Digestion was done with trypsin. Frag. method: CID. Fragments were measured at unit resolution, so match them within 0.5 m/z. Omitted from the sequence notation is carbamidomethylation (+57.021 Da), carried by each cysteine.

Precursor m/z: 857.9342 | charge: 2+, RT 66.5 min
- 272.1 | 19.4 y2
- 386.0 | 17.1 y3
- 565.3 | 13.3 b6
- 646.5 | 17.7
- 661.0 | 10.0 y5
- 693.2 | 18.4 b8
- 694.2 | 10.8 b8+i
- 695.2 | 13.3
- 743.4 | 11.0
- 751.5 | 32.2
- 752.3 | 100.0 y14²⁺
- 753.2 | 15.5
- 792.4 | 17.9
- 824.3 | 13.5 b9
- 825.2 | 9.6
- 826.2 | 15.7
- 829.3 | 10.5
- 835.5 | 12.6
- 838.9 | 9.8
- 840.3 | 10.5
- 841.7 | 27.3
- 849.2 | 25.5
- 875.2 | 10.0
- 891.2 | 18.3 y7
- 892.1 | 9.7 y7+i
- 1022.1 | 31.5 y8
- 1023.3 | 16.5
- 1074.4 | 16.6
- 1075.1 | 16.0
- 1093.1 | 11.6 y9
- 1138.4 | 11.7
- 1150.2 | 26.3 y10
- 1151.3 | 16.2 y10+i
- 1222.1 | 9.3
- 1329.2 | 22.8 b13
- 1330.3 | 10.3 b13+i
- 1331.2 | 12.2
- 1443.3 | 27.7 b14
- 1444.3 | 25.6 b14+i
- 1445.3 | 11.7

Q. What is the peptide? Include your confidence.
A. VLPALAGAMDDFQNPR
Confidence: 99%